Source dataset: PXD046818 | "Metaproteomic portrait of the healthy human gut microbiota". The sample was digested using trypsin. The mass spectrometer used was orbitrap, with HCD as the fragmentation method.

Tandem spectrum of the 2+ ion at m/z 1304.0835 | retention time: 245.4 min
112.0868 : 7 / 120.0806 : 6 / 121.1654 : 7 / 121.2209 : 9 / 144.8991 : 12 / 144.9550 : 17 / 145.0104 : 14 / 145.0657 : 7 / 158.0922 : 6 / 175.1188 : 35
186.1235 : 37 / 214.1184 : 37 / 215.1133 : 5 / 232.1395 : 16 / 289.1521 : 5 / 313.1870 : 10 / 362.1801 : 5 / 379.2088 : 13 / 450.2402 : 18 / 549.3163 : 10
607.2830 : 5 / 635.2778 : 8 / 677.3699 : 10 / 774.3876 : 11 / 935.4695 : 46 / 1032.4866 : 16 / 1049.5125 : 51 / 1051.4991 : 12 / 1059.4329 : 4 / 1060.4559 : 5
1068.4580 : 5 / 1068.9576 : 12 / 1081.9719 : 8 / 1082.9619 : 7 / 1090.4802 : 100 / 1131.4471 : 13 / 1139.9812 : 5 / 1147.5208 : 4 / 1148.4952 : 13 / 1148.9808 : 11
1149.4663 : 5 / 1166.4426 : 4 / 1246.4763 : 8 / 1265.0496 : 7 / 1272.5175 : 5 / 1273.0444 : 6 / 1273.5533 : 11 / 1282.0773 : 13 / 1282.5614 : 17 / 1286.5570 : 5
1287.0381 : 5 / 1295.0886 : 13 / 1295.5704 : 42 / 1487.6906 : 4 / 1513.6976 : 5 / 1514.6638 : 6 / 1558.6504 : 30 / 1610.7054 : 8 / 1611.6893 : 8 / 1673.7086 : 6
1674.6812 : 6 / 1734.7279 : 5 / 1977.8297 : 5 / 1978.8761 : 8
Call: NVVDGQPFTNWYDNGSNQVAFGR, carrying a sodium ion in place of a proton (+21.982 Da) at an undetermined site (90%)
Precursor neutral mass: 2606.152 Da
Peak identities:
y1 175.12
y2 232.14
y3 379.21
y4 450.24
y5 549.32
y6 677.37
y9 935.47
y10 1049.51
y13 1513.70
b2 214.12
b3 313.19
b6 635.28
b13 1558.65
y1-NH3 158.09
y2-NH3 215.11
y3-NH3 362.18
y7-NH3 774.39
y10-NH3 1032.49
y11-NH3 1147.52
y14-NH3 1610.71
a2 186.12
a6 607.28
precursor-H2O++ 1295.09
precursor-NH3++ 1295.57
Imm-R-NH3 112.09
Imm-F 120.08